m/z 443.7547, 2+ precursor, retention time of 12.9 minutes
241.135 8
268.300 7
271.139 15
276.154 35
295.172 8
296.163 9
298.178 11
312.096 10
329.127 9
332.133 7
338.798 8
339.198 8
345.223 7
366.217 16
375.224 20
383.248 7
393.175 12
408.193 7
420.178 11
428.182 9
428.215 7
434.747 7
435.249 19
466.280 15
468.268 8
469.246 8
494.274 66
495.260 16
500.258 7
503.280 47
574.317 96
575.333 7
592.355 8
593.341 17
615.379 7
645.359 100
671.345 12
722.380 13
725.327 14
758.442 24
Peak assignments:
645.359	y6
574.317	y5
494.274	b5-H2O
503.280	y4
276.154	y2
758.442	y7
375.224	y3
593.341	b6-H2O
366.217	b4-H2O
495.260	b5-NH3
271.139	internal AAQ
722.380	b7-H2O
296.163	b3-NH3
295.172	b3-H2O
428.215	internal AQVE
434.747	precursor-H2O 2+
Leading candidate: QLAAQVEK
Match confidence: 99%
Mods: none
Formula: C38H67N11O13
Precursor error: +3.2 ppm
Explained intensity: 69%
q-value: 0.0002
Protein: Transcriptional regulator, MarR family (BruAb1_1776, Q57B91)
Residues whose order the peaks leave open: E7-K8

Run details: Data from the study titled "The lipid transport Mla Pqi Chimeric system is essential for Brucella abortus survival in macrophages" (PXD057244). Sample origin: Brucella abortus. The study characterises Mpc, a lipid transport complex with homology to the Mla and Pqi systems, in Brucella abortus, looking at its roles in envelope stress tolerance, macrophage survival and outer membrane vesicle lipid composition. This proteomics dataset is a Strep-tag pull-down of MpcA from a strain carrying chromosomal MpcA-StrepTag, used to identify its interaction partners. Recorded for this sample: material: cell lysate; extract: Strep-tag affinity pull-down of MpcA (MagStrep XT beads). Digestion enzyme: trypsin. Recorded on timsTOF Pro.